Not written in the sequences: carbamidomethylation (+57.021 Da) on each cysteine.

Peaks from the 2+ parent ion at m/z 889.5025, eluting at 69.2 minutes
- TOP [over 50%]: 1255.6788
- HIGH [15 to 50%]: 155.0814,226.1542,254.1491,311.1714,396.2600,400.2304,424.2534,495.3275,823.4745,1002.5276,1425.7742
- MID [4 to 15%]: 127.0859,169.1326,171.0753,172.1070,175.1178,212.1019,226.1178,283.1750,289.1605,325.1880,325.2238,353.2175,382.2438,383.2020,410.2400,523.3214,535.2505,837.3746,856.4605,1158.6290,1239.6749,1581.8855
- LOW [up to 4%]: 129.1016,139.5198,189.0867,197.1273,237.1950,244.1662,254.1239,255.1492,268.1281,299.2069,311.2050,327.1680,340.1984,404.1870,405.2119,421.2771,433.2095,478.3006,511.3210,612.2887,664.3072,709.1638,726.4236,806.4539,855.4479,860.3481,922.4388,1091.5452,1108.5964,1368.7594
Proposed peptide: not identified
Neutral mass: 1776.990 Da

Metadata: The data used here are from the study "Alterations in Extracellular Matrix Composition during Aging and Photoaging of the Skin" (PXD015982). Taxonomy: Homo sapiens. Cryo-milled skin was extracted step-wise into a cellular fraction (NaCl/CHAPS), a soluble ECM fraction (chaotrope) and an insoluble ECM fraction (CNBr digest). Each fraction was digested by FASP with trypsin and analysed by nanoLC C18 120-min gradient on an LTQ Orbitrap Velos with top-20 CID. Sample conditions: material: skin, hip; extract: insoluble ECM fraction (CNBr digest). enzyme=trypsin. Data were collected with HCD fragmentation on LTQ Orbitrap Velos.